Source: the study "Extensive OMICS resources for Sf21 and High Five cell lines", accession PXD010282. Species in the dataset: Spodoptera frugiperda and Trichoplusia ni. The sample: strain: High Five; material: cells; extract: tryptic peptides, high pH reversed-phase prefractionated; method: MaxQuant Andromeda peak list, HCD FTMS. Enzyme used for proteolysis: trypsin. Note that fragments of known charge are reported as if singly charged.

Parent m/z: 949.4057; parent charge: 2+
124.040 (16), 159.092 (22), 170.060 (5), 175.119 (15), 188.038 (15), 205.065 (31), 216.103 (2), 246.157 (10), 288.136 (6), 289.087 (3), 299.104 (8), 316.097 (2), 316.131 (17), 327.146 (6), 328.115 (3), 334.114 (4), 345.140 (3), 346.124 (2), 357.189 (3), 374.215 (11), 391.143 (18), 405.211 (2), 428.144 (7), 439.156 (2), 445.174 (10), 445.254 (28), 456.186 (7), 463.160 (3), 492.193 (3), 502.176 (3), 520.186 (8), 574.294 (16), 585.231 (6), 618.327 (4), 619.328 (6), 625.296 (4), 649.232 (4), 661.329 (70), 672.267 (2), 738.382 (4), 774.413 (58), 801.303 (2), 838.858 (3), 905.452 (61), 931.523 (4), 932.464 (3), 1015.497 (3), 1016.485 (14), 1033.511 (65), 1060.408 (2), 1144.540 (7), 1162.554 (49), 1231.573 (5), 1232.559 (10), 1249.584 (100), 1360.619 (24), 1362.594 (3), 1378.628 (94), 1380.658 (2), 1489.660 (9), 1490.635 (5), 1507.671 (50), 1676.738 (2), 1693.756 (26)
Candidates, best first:
* GM(ox)WEESEQMLSEAQAR 0.99
Modifications: oxidation on M2 | Formula: C77H120N22O30S2 | Theoretical neutral mass: 1896.7982 Da | Bonds covered: 14 of 15 | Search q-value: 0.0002 | Protein match: Coatomer subunit epsilon (LOC113503389, A0A7E5WLW0) | Organism: Trichoplusia ni | Neutral mass: 1896.797 Da
Identified fragments: 1249.584 [y11] | 1378.628 [y12] | 661.329 [y6] | 1033.511 [y9] | 905.452 [y8] | 774.413 [y7] | 1507.671 [y13] | 1162.554 [y10] | 205.065 [b2] | 445.254 [y4] | 1693.756 [y14] | 1360.619 [y12-18] | 159.092 [imm(W)] | 391.143 [b3] | 316.131 [WE internal] | 574.294 [y5] | 175.119 [y1] | 1016.485 [y9-17] | 374.215 [y3] | 1232.559 [y11-17] | 445.174 [WEE internal] | 246.157 [y2] | 1489.660 [y13-18] | 520.186 [b4] | 456.186 [b4-64] | 1144.540 [y10-18] | 288.136 [WE-28 internal] | 327.146 [b3-64] | 585.231 [b5-64] | 1490.635 [y13-17] | 1231.573 [y11-18] | 649.232 [b5] | 625.296 [y11^2+] | 345.140 [SEQ internal] | 492.193 [a4] | 1015.497 [y9-18] | 502.176 [b4-18] | 357.189 [y3-17] | 328.115 [EES-18 internal] | 838.858 [y14-17^2+] | 801.303 [b7-64] | 346.124 [EES internal] | 1676.738 [y14-17] | 672.267 [b6-64] | 1060.408 [b9-64]